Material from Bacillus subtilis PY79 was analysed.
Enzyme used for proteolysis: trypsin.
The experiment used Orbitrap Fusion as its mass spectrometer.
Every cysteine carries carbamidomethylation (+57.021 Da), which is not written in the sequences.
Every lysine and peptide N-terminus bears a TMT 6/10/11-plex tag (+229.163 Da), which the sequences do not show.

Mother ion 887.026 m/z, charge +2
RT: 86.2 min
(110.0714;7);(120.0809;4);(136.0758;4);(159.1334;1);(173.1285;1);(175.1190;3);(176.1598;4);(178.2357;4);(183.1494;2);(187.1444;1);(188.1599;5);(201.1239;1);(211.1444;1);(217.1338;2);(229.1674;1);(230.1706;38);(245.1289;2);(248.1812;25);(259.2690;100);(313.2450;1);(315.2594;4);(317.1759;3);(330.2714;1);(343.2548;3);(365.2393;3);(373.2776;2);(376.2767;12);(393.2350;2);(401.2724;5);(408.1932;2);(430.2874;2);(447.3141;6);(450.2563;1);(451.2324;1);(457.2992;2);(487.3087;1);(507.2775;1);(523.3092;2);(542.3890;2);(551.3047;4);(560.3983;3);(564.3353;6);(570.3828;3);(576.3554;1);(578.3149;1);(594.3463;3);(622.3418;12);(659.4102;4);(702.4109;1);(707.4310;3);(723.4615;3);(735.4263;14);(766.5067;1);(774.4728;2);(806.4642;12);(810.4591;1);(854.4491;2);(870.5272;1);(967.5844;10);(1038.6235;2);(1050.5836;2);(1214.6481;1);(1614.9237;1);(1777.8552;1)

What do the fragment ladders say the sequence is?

For precursor m/z 887.026 and charge 2+: neutral mass 1772.037 Da.

y ladder from the C-terminus, baseline water + proton = 19.018:
y1 376.2767: +357.2589 = K(+229.16)
y2 447.3141: +71.0374 = A
y3 560.3983: +113.0842 = L/I
y4 723.4615: +163.0632 = Y
y5 870.5272: +147.0657 = F
y6 967.5844: +97.0572 = P
y7 1038.6235: +71.0391 = A
Gap between the last y ion and the whole peptide (MH+): 734.42 = an unassigned stretch

b-ion ladder, read starting at the N-terminus, from a single proton (1.007):
b1 393.2350: +392.2277 = Y with the terminal +229.16
b2 450.2563: +57.0213 = G
b3 551.3047: +101.0484 = T
b4 622.3418: +71.0371 = A
b5 735.4263: +113.0845 = L/I
b6 806.4642: +71.0379 = A
b8 1050.5836: +244.1194 = a mass that would fit F + P, or L/I + M

The matching sequence is YGTALAPFYLAK, which has a calculated mass of 1772.028 Da. The ladders do not distinguish L from I.

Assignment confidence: good, 90%
Assigned peaks:
120.0809: imm F
136.0758: imm Y
230.1706: tag ion
365.2393: a1
376.2767: y1
393.2350: b1
408.1932: int. PFY
430.2874: y2-NH3
447.3141: y2
450.2563: b2
523.3092: a3
542.3890: y3-H2O
551.3047: b3
560.3983: y3
576.3554: y8(2+)
594.3463: a4
622.3418: b4
707.4310: a5
723.4615: y4
735.4263: b5
806.4642: b6
870.5272: y5
967.5844: y6
1038.6235: y7
1050.5836: b8